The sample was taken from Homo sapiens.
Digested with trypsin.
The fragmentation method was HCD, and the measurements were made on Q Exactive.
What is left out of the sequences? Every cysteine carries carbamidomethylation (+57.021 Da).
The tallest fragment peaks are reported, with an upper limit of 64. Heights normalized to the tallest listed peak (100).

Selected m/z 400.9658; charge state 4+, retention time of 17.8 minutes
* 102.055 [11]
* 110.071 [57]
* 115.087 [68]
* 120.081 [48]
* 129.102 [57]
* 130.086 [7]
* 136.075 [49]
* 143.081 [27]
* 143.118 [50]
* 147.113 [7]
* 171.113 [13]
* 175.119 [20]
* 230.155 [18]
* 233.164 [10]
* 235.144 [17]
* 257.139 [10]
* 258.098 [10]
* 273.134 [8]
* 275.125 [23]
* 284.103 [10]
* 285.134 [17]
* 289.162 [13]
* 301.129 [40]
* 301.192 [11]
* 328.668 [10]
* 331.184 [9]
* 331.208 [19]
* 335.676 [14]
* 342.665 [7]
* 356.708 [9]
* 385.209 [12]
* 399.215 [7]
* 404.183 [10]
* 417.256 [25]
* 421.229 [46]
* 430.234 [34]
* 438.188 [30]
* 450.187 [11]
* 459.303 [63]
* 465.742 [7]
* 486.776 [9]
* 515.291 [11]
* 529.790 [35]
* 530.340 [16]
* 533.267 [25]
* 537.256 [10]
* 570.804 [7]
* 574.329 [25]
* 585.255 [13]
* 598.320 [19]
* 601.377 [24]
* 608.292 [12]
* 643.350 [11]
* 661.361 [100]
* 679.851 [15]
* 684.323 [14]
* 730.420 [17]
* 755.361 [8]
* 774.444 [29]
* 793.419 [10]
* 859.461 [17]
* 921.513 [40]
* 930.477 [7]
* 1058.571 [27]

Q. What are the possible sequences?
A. NSKNQGIEEALKNR - 99%

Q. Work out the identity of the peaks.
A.
- 102.06: imm. E
- 175.12: y1
- 289.16: y2
- 301.19: y5²⁺
- 356.71: y6-H2O²⁺
- 417.26: y3
- 421.23: y7-H2O²⁺
- 430.23: y7²⁺
- 486.78: y8²⁺
- 515.29: y9²⁺
- 530.34: y4
- 570.80: y10-NH3²⁺
- 601.38: y5
- 730.42: y6
- 859.46: y7
Another precursor seems to contribute: AAVYHHFISDGVRK/4 at m/z 400.72, with b2 143.08, y1 147.11, y4 459.30, y5 574.33, y6 661.36, y7 774.44, y8 921.51, y9 1058.57